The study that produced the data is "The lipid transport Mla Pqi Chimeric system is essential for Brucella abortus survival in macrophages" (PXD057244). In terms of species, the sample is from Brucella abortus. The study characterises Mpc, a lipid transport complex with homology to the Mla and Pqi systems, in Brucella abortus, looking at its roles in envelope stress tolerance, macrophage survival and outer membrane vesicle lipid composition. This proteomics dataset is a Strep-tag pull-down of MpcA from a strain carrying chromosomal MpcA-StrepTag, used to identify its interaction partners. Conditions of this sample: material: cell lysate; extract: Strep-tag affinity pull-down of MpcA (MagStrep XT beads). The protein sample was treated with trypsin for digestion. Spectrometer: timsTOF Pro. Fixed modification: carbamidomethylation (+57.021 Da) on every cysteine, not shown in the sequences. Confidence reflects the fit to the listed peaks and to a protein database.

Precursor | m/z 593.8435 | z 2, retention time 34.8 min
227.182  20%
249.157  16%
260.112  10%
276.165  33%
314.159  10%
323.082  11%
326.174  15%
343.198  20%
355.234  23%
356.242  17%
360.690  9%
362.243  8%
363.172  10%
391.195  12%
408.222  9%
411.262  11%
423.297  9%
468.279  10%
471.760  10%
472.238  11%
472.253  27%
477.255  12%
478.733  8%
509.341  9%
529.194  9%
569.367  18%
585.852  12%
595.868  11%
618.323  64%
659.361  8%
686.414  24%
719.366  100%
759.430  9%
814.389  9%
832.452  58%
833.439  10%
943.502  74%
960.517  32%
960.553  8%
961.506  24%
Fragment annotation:
| m/z | ion |
|---|---|
| 276.17 | y2 |
| 343.20 | internal-QLT |
| 355.23 | b3 |
| 391.20 | y3 |
| 408.22 | y8-NH3++ |
| 471.76 | y9-H2O++ |
| 472.25 | y9-NH3++ |
| 569.37 | b5 |
| 618.32 | y6 |
| 719.37 | y7 |
| 832.45 | y8 |
| 960.52 | y9 |
Shortlist:
- LIQLTGGLDTR: 0.99
Theoretical neutral mass: 1185.6717 Da; Precursor error: +0.6 ppm; Protein match: Elongation factor 4 (lepA, Q576S5); Species: Brucella abortus; Observed mass: 1185.672 Da; Order not fixed by the main ion series: G6-L8, T10-R11